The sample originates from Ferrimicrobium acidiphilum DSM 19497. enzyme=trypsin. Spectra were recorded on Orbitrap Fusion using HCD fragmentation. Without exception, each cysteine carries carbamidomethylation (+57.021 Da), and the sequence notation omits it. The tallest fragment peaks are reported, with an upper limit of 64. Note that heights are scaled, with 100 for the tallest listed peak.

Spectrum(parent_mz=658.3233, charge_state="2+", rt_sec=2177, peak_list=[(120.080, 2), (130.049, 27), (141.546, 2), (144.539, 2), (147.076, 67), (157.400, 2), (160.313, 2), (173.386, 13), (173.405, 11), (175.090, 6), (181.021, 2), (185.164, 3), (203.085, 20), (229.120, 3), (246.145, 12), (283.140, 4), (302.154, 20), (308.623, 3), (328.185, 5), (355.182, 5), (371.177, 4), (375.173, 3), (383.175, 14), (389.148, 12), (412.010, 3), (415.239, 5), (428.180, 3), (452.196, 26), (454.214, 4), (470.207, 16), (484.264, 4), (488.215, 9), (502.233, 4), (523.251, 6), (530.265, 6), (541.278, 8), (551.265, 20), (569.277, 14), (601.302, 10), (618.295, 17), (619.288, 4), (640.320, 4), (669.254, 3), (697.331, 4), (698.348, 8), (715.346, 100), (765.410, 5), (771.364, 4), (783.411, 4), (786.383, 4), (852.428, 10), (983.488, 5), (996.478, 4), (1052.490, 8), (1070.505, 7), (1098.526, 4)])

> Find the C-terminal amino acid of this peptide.
It is glutamine (Q).

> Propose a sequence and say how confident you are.
MAVLDAPPGMSVQ, 99%

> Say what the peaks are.
130.049 → y1-NH3
147.076 → y1
175.090 → a2
203.085 → b2
229.120 → y2-NH3
246.145 → y2
302.154 → b3
328.185 → int(VLD)
383.175 → int(PPGM)
415.239 → b4
470.207 → int(PPGMS)
530.265 → b5
569.277 → int(PPGMSV)
601.302 → b6
618.295 → y6
697.331 → y7-H2O
698.348 → b7
715.346 → y7
786.383 → y8
852.428 → b9
996.478 → y10-H2O
1052.490 → b11-H2O
1070.505 → b11